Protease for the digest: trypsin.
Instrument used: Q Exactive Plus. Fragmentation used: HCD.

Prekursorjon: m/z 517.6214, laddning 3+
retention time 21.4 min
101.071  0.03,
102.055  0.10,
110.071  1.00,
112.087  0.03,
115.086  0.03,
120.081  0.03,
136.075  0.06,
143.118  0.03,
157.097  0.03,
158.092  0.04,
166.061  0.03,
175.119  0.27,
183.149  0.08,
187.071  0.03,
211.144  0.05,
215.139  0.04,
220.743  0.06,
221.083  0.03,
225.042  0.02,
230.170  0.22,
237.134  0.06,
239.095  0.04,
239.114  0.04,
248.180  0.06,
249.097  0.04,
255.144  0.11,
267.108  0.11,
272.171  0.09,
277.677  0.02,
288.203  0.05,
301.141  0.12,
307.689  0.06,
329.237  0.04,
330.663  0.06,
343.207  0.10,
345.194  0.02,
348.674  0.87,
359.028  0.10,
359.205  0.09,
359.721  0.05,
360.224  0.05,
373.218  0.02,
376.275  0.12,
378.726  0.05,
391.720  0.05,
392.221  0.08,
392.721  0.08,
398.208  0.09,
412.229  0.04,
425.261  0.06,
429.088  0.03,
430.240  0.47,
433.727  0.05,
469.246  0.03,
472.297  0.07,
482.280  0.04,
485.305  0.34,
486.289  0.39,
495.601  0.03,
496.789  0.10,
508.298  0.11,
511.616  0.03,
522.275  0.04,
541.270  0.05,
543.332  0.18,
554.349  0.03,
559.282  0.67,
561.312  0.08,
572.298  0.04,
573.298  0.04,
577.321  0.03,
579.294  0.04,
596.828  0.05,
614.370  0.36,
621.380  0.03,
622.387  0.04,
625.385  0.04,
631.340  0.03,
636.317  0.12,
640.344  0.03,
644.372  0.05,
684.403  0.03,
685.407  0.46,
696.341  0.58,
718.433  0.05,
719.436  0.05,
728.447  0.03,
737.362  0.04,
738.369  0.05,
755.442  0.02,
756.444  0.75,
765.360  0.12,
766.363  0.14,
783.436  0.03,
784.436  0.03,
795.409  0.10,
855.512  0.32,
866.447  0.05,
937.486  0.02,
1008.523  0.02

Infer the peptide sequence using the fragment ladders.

With m/z 517.6214 and charge 3+, the precursor has a neutral mass of 1549.842 Da.

y ions, from the C-terminus, starting at water plus a proton (19.018):
y1 175.119: +156.101 = R
y2 272.171: +97.052 = P
y3 359.205: +87.034 = S
y4 430.240: +71.035 = A
y5 559.282: +129.042 = E
y6 696.341: +137.059 = H
y7 795.409: +99.068 = V
y8 866.447: +71.038 = A
y9 937.486: +71.039 = A
y10 1008.523: +71.037 = A
From the final y ion to the whole peptide (MH+): 542.33 = a stretch that the mass alone does not identify

b ladder (N-terminus first), start = proton (1.007):
b2 472.297: +471.290 = a gap (could be E + L/I, after taking off the terminal +229.16, in either order)
b3 543.332: +71.035 = A
b4 614.370: +71.038 = A
b5 685.407: +71.037 = A
b6 756.444: +71.037 = A
b7 855.512: +99.068 = V

So far the sequence reads {471.290}AAAAVHEASPR, with masses in place of the unread parts.

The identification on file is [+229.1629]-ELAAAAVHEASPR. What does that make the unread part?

471.290 = [+229.1629]-EL (calculated 471.290)
Calculated mass 1549.842 Da; observed 1549.842 Da.

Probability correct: 0.99
Peak labels: 175.12 -> y1, 272.17 -> y2, 359.21 -> y3, 430.24 -> y4, 559.28 -> y5, 696.34 -> y6, 348.67 -> y6(2+), 795.41 -> y7, 398.21 -> y7(2+), 866.45 -> y8, 433.73 -> y8(2+), 937.49 -> y9, 469.25 -> y9(2+), 1008.52 -> y10, 472.30 -> b2, 543.33 -> b3, 614.37 -> b4, 685.41 -> b5, 756.44 -> b6, 855.51 -> b7, 496.79 -> b8(2+), 561.31 -> b9(2+), 596.83 -> b10(2+), 640.34 -> b11(2+), 158.09 -> y1-NH3, 255.14 -> y2-NH3, 412.23 -> y4-H2O, 541.27 -> y5-H2O, 631.34 -> b11-H2O(2+), 728.45 -> a6, 511.62 -> parent-H2O(3+), 237.13 -> int VH, 239.11 -> int HE-CO, 249.10 -> int HE-H2O, 267.11 -> int HE, 102.06 -> imm E, 110.07 -> imm H, 112.09 -> imm R-NH3, 230.17 -> whole tag
Apparently also in the isolation window: [+229.1629]-YEGGEPLM[+15.9949]HIR (3+), giving 288.20 -> y2, 425.26 -> y3, 522.28 -> b2, 572.30 -> y4, 579.29 -> b3, 636.32 -> b4, 765.36 -> b5